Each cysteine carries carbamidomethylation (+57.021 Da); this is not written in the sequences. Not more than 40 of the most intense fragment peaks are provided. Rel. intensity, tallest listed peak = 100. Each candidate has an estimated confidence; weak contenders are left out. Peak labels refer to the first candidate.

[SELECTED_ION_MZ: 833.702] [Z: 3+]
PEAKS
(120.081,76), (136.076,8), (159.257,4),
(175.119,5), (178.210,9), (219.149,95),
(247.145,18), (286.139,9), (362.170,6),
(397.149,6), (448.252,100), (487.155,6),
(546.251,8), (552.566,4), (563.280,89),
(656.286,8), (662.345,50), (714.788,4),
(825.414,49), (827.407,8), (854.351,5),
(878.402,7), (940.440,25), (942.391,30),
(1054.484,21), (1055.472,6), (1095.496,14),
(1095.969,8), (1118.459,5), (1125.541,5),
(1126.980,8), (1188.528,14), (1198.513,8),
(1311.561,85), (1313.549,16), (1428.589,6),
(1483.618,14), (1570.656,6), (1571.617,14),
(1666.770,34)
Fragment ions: y1 +R = 175.119 | y4 +TAT = 448.252 | y5 +N(deam) = 563.280 | y6 +V = 662.345 | y7 +Y = 825.414 | y8 +D = 940.440 | y9 +N = 1054.484 | y11 +PC = 1311.561 | y11^2 = 656.286 | y13 +GD = 1483.618 | y14 +S = 1570.656 | y15^2 +H = 854.351 | y20^2 = 1126.980 | b2 +FV = 247.145 | b3 +D = 362.170 | b11 = 1188.528 | y5-NH3 = 546.251 | y20-NH3^2 = 1118.459 | a2 = 219.149 | int. DGL = 286.139 | int. HSGD = 397.149 | imm(F) = 120.081 | imm(Y) = 136.076
Assignment: FVDGLM(ox)IHSGDPCNDYVN(deam)TATR
Match probability: 0.98
PTMs: oxidation on M6 and deamidation on N18
Calculated monoisotopic mass: 2498.0842 Da
Matched intensity: 80%
Order not fixed by the main ion series: F1-V2, G4-I7, G10-D11, P12-C13, T19-T21

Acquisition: Species listed for the study: Spodoptera frugiperda and Trichoplusia ni. Experimental condition: strain: High Five; material: cells; extract: tryptic peptides, high pH reversed-phase prefractionated; method: MaxQuant Andromeda peak list, HCD FTMS. Enzymatic digestion was performed using trypsin. Note that fragments of known charge are reported as if singly charged.